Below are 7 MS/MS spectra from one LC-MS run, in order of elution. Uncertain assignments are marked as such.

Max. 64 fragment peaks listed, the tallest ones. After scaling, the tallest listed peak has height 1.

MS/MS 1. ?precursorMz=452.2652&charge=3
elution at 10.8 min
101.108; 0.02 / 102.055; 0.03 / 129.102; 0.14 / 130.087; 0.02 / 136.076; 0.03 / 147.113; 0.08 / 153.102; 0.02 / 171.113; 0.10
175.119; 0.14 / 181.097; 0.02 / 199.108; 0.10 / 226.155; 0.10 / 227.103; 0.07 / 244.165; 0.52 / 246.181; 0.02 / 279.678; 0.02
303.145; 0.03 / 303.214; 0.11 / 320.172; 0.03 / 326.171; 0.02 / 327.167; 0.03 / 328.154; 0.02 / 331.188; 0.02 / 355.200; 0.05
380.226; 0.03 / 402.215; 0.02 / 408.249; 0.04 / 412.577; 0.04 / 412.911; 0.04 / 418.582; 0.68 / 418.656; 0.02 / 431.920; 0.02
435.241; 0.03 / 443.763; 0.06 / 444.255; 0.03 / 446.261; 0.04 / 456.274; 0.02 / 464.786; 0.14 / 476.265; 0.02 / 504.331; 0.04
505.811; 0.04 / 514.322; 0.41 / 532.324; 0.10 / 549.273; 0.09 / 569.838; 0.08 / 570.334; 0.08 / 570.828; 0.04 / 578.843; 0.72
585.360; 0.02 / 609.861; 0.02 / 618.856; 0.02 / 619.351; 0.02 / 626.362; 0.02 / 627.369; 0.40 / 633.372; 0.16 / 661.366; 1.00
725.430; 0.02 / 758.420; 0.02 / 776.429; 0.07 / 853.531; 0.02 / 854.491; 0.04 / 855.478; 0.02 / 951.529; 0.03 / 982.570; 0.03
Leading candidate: TPEVIIRNEKR
Estimated probability: 99%
Could also be: -
Mods: none; Explained intensity: 50%; Bonds covered: 7 of 10
Peak assignments:
101.108; 0.02 imm. K / 102.055; 0.03 imm. E / 129.102; 0.14 ? / 130.087; 0.02 ? / 136.076; 0.03 ? / 147.113; 0.08 ? / 153.102; 0.02 ? / 171.113; 0.10 a2+
175.119; 0.14 y1+ / 181.097; 0.02 b2-H2O+ / 199.108; 0.10 b2+ / 226.155; 0.10 ? / 227.103; 0.07 ? / 244.165; 0.52 ? / 246.181; 0.02 ? / 279.678; 0.02 ?
303.145; 0.03 ? / 303.214; 0.11 y2+ / 320.172; 0.03 ? / 326.171; 0.02 internal-PEV / 327.167; 0.03 ? / 328.154; 0.02 b3+ / 331.188; 0.02 ? / 355.200; 0.05 ?
380.226; 0.03 ? / 402.215; 0.02 ? / 408.249; 0.04 y6++ / 412.577; 0.04 ? / 412.911; 0.04 ? / 418.582; 0.68 y10+++ / 418.656; 0.02 ? / 431.920; 0.02 ?
435.241; 0.03 ? / 443.763; 0.06 ? / 444.255; 0.03 ? / 446.261; 0.04 p-H2O+++ / 456.274; 0.02 y7-NH3++ / 464.786; 0.14 y7++ / 476.265; 0.02 ? / 504.331; 0.04 ?
505.811; 0.04 y8-NH3++ / 514.322; 0.41 y8++ / 532.324; 0.10 ? / 549.273; 0.09 ? / 569.838; 0.08 y9-H2O++ / 570.334; 0.08 y9-NH3++ / 570.828; 0.04 ? / 578.843; 0.72 y9++
585.360; 0.02 ? / 609.861; 0.02 ? / 618.856; 0.02 y10-NH3++ / 619.351; 0.02 ? / 626.362; 0.02 ? / 627.369; 0.40 y10++ / 633.372; 0.16 ? / 661.366; 1.00 ?
725.430; 0.02 ? / 758.420; 0.02 ? / 776.429; 0.07 ? / 853.531; 0.02 ? / 854.491; 0.04 ? / 855.478; 0.02 ? / 951.529; 0.03 ? / 982.570; 0.03 ?

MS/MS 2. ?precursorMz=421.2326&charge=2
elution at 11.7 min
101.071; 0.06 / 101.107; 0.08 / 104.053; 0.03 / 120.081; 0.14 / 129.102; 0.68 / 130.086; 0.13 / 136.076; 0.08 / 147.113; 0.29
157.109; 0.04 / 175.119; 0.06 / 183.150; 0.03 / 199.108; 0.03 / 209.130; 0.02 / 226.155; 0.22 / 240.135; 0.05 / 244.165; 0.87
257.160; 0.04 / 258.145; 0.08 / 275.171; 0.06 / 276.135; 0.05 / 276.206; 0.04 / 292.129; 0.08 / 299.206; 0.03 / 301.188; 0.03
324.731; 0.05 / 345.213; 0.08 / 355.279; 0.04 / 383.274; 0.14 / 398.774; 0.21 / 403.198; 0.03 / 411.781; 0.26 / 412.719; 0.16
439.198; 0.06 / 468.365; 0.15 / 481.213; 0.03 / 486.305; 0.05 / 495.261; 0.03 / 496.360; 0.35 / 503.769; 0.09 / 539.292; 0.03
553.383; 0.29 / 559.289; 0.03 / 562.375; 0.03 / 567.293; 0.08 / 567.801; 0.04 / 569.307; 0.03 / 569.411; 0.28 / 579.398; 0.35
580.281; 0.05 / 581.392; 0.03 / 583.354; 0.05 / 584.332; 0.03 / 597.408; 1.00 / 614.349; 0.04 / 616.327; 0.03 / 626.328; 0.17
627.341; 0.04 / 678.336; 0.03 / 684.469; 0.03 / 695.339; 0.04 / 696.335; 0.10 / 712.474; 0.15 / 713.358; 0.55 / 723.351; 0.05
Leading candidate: KSGFFQK
Estimated probability: 99%
Could also be: -
Mods: none; Explained intensity: 33%; Bonds covered: 5 of 6
Peak assignments:
101.071; 0.06 imm. Q / 101.107; 0.08 a1+ / 104.053; 0.03 ? / 120.081; 0.14 imm. F / 129.102; 0.68 y1-H2O+ / 130.086; 0.13 y1-NH3+ / 136.076; 0.08 ? / 147.113; 0.29 y1+
157.109; 0.04 ? / 175.119; 0.06 ? / 183.150; 0.03 ? / 199.108; 0.03 b2-NH3+ / 209.130; 0.02 ? / 226.155; 0.22 ? / 240.135; 0.05 ? / 244.165; 0.87 ?
257.160; 0.04 y2-H2O+ / 258.145; 0.08 y2-NH3+ / 275.171; 0.06 y2+ / 276.135; 0.05 ? / 276.206; 0.04 ? / 292.129; 0.08 internal-SGF / 299.206; 0.03 ? / 301.188; 0.03 ?
324.731; 0.05 ? / 345.213; 0.08 ? / 355.279; 0.04 ? / 383.274; 0.14 ? / 398.774; 0.21 ? / 403.198; 0.03 b4-NH3+ / 411.781; 0.26 ? / 412.719; 0.16 p-NH3++
439.198; 0.06 internal-SGFF / 468.365; 0.15 ? / 481.213; 0.03 ? / 486.305; 0.05 ? / 495.261; 0.03 ? / 496.360; 0.35 ? / 503.769; 0.09 ? / 539.292; 0.03 ?
553.383; 0.29 ? / 559.289; 0.03 ? / 562.375; 0.03 ? / 567.293; 0.08 b5+ / 567.801; 0.04 ? / 569.307; 0.03 y4+ / 569.411; 0.28 ? / 579.398; 0.35 ?
580.281; 0.05 ? / 581.392; 0.03 ? / 583.354; 0.05 ? / 584.332; 0.03 ? / 597.408; 1.00 ? / 614.349; 0.04 ? / 616.327; 0.03 ? / 626.328; 0.17 y5+
627.341; 0.04 ? / 678.336; 0.03 ? / 684.469; 0.03 ? / 695.339; 0.04 ? / 696.335; 0.10 y6-NH3+ / 712.474; 0.15 ? / 713.358; 0.55 y6+ / 723.351; 0.05 ?
Likely co-fragmented peptide: RIIITPK/2 at m/z 420.79, with 244.17 is y2+ | 345.21 is y3+ | 383.27 is b3+ | 496.36 is b4+ | 597.41 is b5+ | 684.47 is y6+

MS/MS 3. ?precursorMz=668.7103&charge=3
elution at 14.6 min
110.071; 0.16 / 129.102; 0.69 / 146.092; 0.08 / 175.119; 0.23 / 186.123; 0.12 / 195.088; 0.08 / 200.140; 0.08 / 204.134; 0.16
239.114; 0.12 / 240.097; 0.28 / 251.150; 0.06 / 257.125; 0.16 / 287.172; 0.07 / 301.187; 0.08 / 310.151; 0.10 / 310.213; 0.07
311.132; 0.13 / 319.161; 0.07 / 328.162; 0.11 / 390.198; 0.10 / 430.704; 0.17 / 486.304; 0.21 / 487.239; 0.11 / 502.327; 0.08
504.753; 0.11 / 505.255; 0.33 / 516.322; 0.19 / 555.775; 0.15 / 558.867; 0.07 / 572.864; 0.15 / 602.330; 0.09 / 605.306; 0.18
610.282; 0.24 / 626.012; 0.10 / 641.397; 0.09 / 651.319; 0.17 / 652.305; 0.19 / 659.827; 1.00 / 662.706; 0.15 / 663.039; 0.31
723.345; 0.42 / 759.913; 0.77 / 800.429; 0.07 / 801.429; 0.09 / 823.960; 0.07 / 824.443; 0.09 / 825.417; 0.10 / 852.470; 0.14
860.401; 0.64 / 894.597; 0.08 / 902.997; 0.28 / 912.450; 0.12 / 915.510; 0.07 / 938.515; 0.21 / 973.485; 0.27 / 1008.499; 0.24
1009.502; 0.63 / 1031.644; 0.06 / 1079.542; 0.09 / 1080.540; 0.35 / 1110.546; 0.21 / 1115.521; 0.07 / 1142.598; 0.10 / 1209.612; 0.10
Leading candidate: KATGKPLVVHLHASQFDR
Estimated probability: 99%
Could also be: -
Mods: none; Explained intensity: 50%; Bonds covered: 12 of 17
Peak assignments:
110.071; 0.16 imm. H / 129.102; 0.69 ? / 146.092; 0.08 ? / 175.119; 0.23 y1+ / 186.123; 0.12 internal-GK / 195.088; 0.08 ? / 200.140; 0.08 b2+ / 204.134; 0.16 ?
239.114; 0.12 ? / 240.097; 0.28 ? / 251.150; 0.06 internal-HL / 257.125; 0.16 ? / 287.172; 0.07 internal-TGK / 301.187; 0.08 b3+ / 310.151; 0.10 ? / 310.213; 0.07 internal-PLV
311.132; 0.13 ? / 319.161; 0.07 ? / 328.162; 0.11 ? / 390.198; 0.10 ? / 430.704; 0.17 y7++ / 486.304; 0.21 b5+ / 487.239; 0.11 ? / 502.327; 0.08 ?
504.753; 0.11 ? / 505.255; 0.33 ? / 516.322; 0.19 b10++ / 555.775; 0.15 y9++ / 558.867; 0.07 ? / 572.864; 0.15 b11++ / 602.330; 0.09 y16+++ / 605.306; 0.18 y10++
610.282; 0.24 ? / 626.012; 0.10 y17+++ / 641.397; 0.09 b12++ / 651.319; 0.17 ? / 652.305; 0.19 y5+ / 659.827; 1.00 ? / 662.706; 0.15 p-H2O+++ / 663.039; 0.31 p-NH3+++
723.345; 0.42 y6+ / 759.913; 0.77 y13++ / 800.429; 0.07 ? / 801.429; 0.09 ? / 823.960; 0.07 y14++ / 824.443; 0.09 ? / 825.417; 0.10 ? / 852.470; 0.14 y15++
860.401; 0.64 y7+ / 894.597; 0.08 ? / 902.997; 0.28 y16++ / 912.450; 0.12 ? / 915.510; 0.07 b17++ / 938.515; 0.21 y17++ / 973.485; 0.27 y8+ / 1008.499; 0.24 ?
1009.502; 0.63 ? / 1031.644; 0.06 b10+ / 1079.542; 0.09 ? / 1080.540; 0.35 ? / 1110.546; 0.21 y9+ / 1115.521; 0.07 ? / 1142.598; 0.10 ? / 1209.612; 0.10 y10+
Likely co-fragmented peptide: QQAPSTIGYADGK/2 at m/z 668.33, with 204.13 is y2+ | 257.13 is b2+ | 319.16 is y3+ | 328.16 is b3+ | 390.20 is y4+ | 610.28 is y6+ | 1008.50 is y10+ | 1079.54 is y11+

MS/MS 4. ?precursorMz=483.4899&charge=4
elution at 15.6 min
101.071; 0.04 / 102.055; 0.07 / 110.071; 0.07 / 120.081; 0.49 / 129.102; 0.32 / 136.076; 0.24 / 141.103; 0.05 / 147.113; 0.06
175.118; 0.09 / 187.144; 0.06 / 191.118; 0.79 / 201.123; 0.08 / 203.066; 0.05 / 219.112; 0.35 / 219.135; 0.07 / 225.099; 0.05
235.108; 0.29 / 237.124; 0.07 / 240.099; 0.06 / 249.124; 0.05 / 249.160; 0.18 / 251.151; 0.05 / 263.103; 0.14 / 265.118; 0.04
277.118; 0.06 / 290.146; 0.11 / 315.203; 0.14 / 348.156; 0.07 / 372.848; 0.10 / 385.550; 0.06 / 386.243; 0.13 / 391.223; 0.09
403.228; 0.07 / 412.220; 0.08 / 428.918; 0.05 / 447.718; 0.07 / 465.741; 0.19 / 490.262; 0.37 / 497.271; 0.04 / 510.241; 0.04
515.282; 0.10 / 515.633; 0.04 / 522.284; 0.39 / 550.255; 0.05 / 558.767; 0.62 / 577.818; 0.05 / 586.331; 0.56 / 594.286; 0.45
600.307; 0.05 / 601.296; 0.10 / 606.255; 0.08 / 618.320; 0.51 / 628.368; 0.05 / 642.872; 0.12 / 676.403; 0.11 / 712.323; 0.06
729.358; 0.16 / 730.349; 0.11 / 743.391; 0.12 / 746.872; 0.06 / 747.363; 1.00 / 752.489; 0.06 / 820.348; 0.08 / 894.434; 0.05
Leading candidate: TISHLDVENQGDRYGAR
Estimated probability: 55%
Could also be: -
Peak assignments:
101.071; 0.04 imm. Q / 102.055; 0.07 imm. E / 110.071; 0.07 imm. H / 120.081; 0.49 ? / 129.102; 0.32 ? / 136.076; 0.24 imm. Y / 141.103; 0.05 ? / 147.113; 0.06 ?
175.118; 0.09 y1+ / 187.144; 0.06 a2+ / 191.118; 0.79 ? / 201.123; 0.08 ? / 203.066; 0.05 ? / 219.112; 0.35 ? / 219.135; 0.07 ? / 225.099; 0.05 ?
235.108; 0.29 ? / 237.124; 0.07 ? / 240.099; 0.06 ? / 249.124; 0.05 ? / 249.160; 0.18 ? / 251.151; 0.05 ? / 263.103; 0.14 ? / 265.118; 0.04 ?
277.118; 0.06 ? / 290.146; 0.11 ? / 315.203; 0.14 ? / 348.156; 0.07 ? / 372.848; 0.10 ? / 385.550; 0.06 ? / 386.243; 0.13 ? / 391.223; 0.09 ?
403.228; 0.07 ? / 412.220; 0.08 ? / 428.918; 0.05 ? / 447.718; 0.07 ? / 465.741; 0.19 ? / 490.262; 0.37 ? / 497.271; 0.04 ? / 510.241; 0.04 y9-NH3++
515.282; 0.10 ? / 515.633; 0.04 ? / 522.284; 0.39 ? / 550.255; 0.05 ? / 558.767; 0.62 ? / 577.818; 0.05 ? / 586.331; 0.56 ? / 594.286; 0.45 ?
600.307; 0.05 ? / 601.296; 0.10 ? / 606.255; 0.08 ? / 618.320; 0.51 ? / 628.368; 0.05 ? / 642.872; 0.12 ? / 676.403; 0.11 ? / 712.323; 0.06 ?
729.358; 0.16 ? / 730.349; 0.11 ? / 743.391; 0.12 ? / 746.872; 0.06 y13++ / 747.363; 1.00 ? / 752.489; 0.06 ? / 820.348; 0.08 ? / 894.434; 0.05 ?
Likely co-fragmented peptide: SDCKTAVDLEAPAK/3 at m/z 483.24, with 147.11 is y1+ | 203.07 is b2+ | 315.20 is y3+ | 386.24 is y4+ | 515.28 is y5+ | 606.26 is b6+ | 628.37 is y6+ | 743.39 is y7+ | 820.35 is b8+

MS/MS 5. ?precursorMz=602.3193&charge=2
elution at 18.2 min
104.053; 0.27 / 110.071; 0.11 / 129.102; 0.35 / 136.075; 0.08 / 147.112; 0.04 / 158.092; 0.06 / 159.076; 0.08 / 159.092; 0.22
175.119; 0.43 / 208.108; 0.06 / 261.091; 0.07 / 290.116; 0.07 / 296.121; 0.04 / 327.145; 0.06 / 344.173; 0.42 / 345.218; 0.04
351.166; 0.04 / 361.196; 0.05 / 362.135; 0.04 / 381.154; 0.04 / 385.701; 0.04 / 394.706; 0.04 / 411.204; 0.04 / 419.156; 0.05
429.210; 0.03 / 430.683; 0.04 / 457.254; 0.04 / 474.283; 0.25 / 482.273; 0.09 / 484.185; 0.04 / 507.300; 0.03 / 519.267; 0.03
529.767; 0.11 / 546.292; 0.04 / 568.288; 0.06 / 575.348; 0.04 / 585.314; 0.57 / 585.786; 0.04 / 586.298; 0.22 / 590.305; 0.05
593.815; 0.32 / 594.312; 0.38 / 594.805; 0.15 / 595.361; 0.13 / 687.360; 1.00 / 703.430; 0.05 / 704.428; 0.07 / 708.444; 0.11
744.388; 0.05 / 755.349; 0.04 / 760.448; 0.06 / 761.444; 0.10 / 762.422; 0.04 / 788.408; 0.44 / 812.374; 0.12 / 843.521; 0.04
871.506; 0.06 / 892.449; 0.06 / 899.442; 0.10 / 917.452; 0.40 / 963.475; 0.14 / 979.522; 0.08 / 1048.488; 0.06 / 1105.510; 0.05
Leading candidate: QPSMGPVFGRK
Estimated probability: 90%
Could also be: -
Mods: none; Explained intensity: 21%; Bonds covered: 4 of 10
Peak assignments:
104.053; 0.27 imm. M / 110.071; 0.11 ? / 129.102; 0.35 y1-H2O+ / 136.075; 0.08 ? / 147.112; 0.04 y1+ / 158.092; 0.06 ? / 159.076; 0.08 ? / 159.092; 0.22 ?
175.119; 0.43 ? / 208.108; 0.06 b2-H2O+ / 261.091; 0.07 ? / 290.116; 0.07 ? / 296.121; 0.04 b3-NH3+ / 327.145; 0.06 ? / 344.173; 0.42 ? / 345.218; 0.04 ?
351.166; 0.04 ? / 361.196; 0.05 ? / 362.135; 0.04 ? / 381.154; 0.04 ? / 385.701; 0.04 ? / 394.706; 0.04 ? / 411.204; 0.04 ? / 419.156; 0.05 ?
429.210; 0.03 ? / 430.683; 0.04 ? / 457.254; 0.04 ? / 474.283; 0.25 ? / 482.273; 0.09 ? / 484.185; 0.04 b5-NH3+ / 507.300; 0.03 y4+ / 519.267; 0.03 ?
529.767; 0.11 y10-NH3++ / 546.292; 0.04 ? / 568.288; 0.06 ? / 575.348; 0.04 ? / 585.314; 0.57 ? / 585.786; 0.04 ? / 586.298; 0.22 ? / 590.305; 0.05 ?
593.815; 0.32 p-NH3++ / 594.312; 0.38 p-NH3++ isotope / 594.805; 0.15 ? / 595.361; 0.13 ? / 687.360; 1.00 ? / 703.430; 0.05 y6+ / 704.428; 0.07 ? / 708.444; 0.11 ?
744.388; 0.05 ? / 755.349; 0.04 ? / 760.448; 0.06 y7+ / 761.444; 0.10 ? / 762.422; 0.04 ? / 788.408; 0.44 ? / 812.374; 0.12 ? / 843.521; 0.04 ?
871.506; 0.06 ? / 892.449; 0.06 ? / 899.442; 0.10 ? / 917.452; 0.40 ? / 963.475; 0.14 ? / 979.522; 0.08 ? / 1048.488; 0.06 ? / 1105.510; 0.05 ?

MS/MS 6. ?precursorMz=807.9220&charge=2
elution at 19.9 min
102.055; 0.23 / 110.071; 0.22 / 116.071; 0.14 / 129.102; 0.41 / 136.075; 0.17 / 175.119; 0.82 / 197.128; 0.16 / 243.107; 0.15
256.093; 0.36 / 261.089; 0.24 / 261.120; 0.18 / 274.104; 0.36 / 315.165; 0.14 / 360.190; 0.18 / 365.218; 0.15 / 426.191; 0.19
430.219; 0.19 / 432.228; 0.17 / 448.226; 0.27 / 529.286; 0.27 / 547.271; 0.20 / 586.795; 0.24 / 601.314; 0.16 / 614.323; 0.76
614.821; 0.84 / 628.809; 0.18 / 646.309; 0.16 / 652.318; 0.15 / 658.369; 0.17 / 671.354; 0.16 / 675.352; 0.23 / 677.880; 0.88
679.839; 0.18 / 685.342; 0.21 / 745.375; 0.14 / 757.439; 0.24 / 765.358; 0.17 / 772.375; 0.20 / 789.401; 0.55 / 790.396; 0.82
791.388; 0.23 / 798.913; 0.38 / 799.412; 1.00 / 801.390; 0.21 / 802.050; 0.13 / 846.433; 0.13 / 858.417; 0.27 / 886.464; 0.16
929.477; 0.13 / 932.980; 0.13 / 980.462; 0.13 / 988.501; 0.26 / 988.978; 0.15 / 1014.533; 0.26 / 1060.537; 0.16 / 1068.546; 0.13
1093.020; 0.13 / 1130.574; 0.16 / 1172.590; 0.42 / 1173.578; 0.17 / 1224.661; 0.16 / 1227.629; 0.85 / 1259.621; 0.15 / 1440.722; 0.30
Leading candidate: MEIARQEVNANLAR
Estimated probability: 99%
Could also be: -
Mods: none; Explained intensity: 32%; Bonds covered: 8 of 13
Peak assignments:
102.055; 0.23 imm. E / 110.071; 0.22 ? / 116.071; 0.14 ? / 129.102; 0.41 ? / 136.075; 0.17 ? / 175.119; 0.82 y1+ / 197.128; 0.16 ? / 243.107; 0.15 ?
256.093; 0.36 ? / 261.089; 0.24 b2+ / 261.120; 0.18 ? / 274.104; 0.36 ? / 315.165; 0.14 ? / 360.190; 0.18 ? / 365.218; 0.15 ? / 426.191; 0.19 ?
430.219; 0.19 ? / 432.228; 0.17 ? / 448.226; 0.27 ? / 529.286; 0.27 ? / 547.271; 0.20 ? / 586.795; 0.24 ? / 601.314; 0.16 b5+ / 614.323; 0.76 ?
614.821; 0.84 ? / 628.809; 0.18 b11++ / 646.309; 0.16 ? / 652.318; 0.15 ? / 658.369; 0.17 y6+ / 671.354; 0.16 ? / 675.352; 0.23 ? / 677.880; 0.88 y12++
679.839; 0.18 ? / 685.342; 0.21 b12++ / 745.375; 0.14 ? / 757.439; 0.24 y7+ / 765.358; 0.17 ? / 772.375; 0.20 ? / 789.401; 0.55 ? / 790.396; 0.82 ?
791.388; 0.23 ? / 798.913; 0.38 p-H2O++ / 799.412; 1.00 p-NH3++ / 801.390; 0.21 ? / 802.050; 0.13 ? / 846.433; 0.13 ? / 858.417; 0.27 b7+ / 886.464; 0.16 y8+
929.477; 0.13 ? / 932.980; 0.13 ? / 980.462; 0.13 ? / 988.501; 0.26 ? / 988.978; 0.15 ? / 1014.533; 0.26 y9+ / 1060.537; 0.16 ? / 1068.546; 0.13 ?
1093.020; 0.13 ? / 1130.574; 0.16 ? / 1172.590; 0.42 ? / 1173.578; 0.17 ? / 1224.661; 0.16 y11-NH3+ / 1227.629; 0.85 ? / 1259.621; 0.15 ? / 1440.722; 0.30 b13+

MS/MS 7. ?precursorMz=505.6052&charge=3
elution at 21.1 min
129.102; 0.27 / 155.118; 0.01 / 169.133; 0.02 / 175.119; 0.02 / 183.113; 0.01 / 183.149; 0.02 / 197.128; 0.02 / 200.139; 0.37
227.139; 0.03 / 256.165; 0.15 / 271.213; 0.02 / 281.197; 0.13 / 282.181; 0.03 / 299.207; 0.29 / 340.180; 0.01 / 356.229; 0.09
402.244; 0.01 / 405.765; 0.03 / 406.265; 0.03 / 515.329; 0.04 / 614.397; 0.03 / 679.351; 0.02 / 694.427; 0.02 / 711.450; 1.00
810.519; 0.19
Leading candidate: VEVNGKVIDTPGMR
Estimated probability: 55%
Could also be: -
Peak assignments:
129.102; 0.27 ? / 155.118; 0.01 ? / 169.133; 0.02 ? / 175.119; 0.02 y1+ / 183.113; 0.01 ? / 183.149; 0.02 ? / 197.128; 0.02 ? / 200.139; 0.37 ?
227.139; 0.03 ? / 256.165; 0.15 ? / 271.213; 0.02 ? / 281.197; 0.13 ? / 282.181; 0.03 ? / 299.207; 0.29 ? / 340.180; 0.01 ? / 356.229; 0.09 ?
402.244; 0.01 ? / 405.765; 0.03 ? / 406.265; 0.03 ? / 515.329; 0.04 ? / 614.397; 0.03 ? / 679.351; 0.02 ? / 694.427; 0.02 ? / 711.450; 1.00 ?
810.519; 0.19 ?
Likely co-fragmented peptide: AKVPVINLR/2 at m/z 505.33, with 200.14 is b2+ | 299.21 is b3+ | 402.24 is y3+ | 515.33 is y4+ | 614.40 is y5+ | 711.45 is y6+ | 810.52 is y7+

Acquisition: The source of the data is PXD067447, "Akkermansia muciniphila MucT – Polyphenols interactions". Sample from Akkermansia muciniphila ATCC BAA-835. The sample: strain: MucT (ATCC BAA-835); material: cells; medium: basal medium; treatment: vehicle control; time: 12 h. Proteins were digested with trypsin. Mass spectrometer Orbitrap Exploris 480, fragmentation HCD.